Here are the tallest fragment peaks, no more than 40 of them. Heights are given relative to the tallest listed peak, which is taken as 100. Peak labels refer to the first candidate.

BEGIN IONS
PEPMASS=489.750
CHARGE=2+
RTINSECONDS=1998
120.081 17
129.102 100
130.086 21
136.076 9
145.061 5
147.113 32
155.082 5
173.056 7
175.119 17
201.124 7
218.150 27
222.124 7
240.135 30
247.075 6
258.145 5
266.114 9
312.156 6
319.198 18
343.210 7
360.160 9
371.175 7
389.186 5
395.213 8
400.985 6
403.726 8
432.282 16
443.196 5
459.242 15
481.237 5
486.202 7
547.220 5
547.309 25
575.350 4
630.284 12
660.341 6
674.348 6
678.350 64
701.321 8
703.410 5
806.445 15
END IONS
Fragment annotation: 129.102 (y1-H2O), 678.350 (y6), 147.113 (y1), 218.150 (y2), 547.309 (y5), 130.086 (y1-NH3), 319.198 (y3), 432.282 (y4), 806.445 (y7), 360.160 (internal-MDL), 403.726 (y7 2+), 395.213 (y7-NH3 2+), 201.124 (y2-NH3), 173.056 (b1), 247.075 (internal-MD), 660.341 (y6-H2O), 145.061 (a1), 481.237 (precursor-NH3 2+), 547.220 (b4)
Best match: (+43.01)-EKMDLTAK
ID confidence: 99%
Modifications: carbamylation on the N-terminus
Molecular formula: C40H71N11O15S
Calculated mass: 977.4852 Da
Intensity explained: 67%
From protein: Malate dehydrogenase, cytoplasmic (MDH1, P40925)
Observed mass: 977.485 Da

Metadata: The analysed material came from Homo sapiens. Sample conditions: clinical group: histologically normal; time: fetal; material: heart; extract: basic reversed-phase peptide fractionation; method: basic reversed-phase fractionation, LTQ Orbitrap Elite; fraction: 02. The peptides come from proteins digested with trypsin. Spectra were acquired by HCD fragmentation.